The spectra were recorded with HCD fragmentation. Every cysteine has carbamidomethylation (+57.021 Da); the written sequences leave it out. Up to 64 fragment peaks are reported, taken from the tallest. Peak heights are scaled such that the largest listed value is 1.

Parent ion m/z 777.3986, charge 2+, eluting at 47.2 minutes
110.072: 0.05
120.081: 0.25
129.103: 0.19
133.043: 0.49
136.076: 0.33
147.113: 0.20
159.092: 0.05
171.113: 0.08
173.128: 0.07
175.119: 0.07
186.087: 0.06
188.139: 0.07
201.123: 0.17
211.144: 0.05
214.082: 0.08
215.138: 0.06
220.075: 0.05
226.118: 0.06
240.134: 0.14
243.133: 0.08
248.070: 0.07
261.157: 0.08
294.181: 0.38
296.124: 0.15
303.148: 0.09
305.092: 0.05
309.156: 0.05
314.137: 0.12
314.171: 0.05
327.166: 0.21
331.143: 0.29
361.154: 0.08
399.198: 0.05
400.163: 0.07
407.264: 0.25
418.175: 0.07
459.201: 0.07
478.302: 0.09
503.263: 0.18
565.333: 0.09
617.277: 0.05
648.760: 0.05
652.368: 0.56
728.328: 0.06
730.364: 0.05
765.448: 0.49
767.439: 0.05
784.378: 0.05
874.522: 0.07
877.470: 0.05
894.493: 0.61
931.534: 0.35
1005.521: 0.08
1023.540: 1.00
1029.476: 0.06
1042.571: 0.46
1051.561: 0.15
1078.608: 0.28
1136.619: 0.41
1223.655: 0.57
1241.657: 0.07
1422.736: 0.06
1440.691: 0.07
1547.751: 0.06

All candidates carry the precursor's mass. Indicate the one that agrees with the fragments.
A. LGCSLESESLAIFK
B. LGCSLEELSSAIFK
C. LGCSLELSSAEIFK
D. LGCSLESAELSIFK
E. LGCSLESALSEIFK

The answer is B, LGCSLEELSSAIFK.

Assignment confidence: 99%
Assignments: 120.08 is immonium F | 129.10 is y1-H2O | 133.04 is immonium C(cam) | 147.11 is y1 | 171.11 is b2 | 173.13 is SL-CO internal | 201.12 is SL internal | 215.14 is LE-CO internal | 220.08 is CS-CO internal | 243.13 is LE internal | 248.07 is CS internal | 261.16 is IF internal | 294.18 is y2 | 303.15 is a3 | 305.09 is GCS internal | 331.14 is b3 | 361.15 is CSL internal | 400.16 is b4-H2O | 407.26 is y3 | 418.18 is b4 | 478.30 is y4 | 503.26 is y9-H2O^2 | 565.33 is y5 | 652.37 is y6 | 765.45 is y7 | 877.47 is y8-NH3 | 894.49 is y8 | 1005.52 is y9-H2O | 1023.54 is y9 | 1136.62 is y10 | 1223.66 is y11 | 1440.69 is y13